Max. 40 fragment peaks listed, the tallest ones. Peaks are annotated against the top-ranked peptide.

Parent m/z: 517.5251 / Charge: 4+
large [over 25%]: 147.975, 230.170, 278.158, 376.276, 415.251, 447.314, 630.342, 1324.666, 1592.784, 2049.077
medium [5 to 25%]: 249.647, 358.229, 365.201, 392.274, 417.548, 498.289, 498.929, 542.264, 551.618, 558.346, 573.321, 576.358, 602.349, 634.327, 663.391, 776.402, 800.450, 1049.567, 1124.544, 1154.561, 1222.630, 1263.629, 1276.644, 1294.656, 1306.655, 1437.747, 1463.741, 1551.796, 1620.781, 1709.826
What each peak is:
376.28 y1 +K(+229.16)
447.31 y2 +A
576.36 y3 +E
663.39 y4 +S
542.26 y8^2+
1154.56 y9 +A
634.33 y10^2+ +L
1324.67 y11 +G
1437.75 y12 +L
1551.80 y14 +GG
776.40 y14^2+
358.23 b2 +(+229.16)-GA
415.25 b3 +G
573.32 b5 +TG
630.34 b6 +G
800.45 b8 +LG
1620.78 b16
558.35 y3-H2O
1306.66 y11-H2O
498.29 b4-H2O
602.35 a6
1592.78 a16
230.17 tag ion
Sequences that fit:
1. (+229.16)-GAGTGGLGLAVEGPSEAK(+229.16) plus a calcium ion in place of two protons (+37.947 Da), site not determined (good, 90%)
Measured neutral mass: 2066.071 Da

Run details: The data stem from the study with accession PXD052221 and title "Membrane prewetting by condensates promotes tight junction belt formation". Sampled organism(s): Canis lupus familiaris. Recorded for this sample: strain: MDCK-II. Proteins were digested with trypsin. Spectrometer: Orbitrap Fusion Lumos.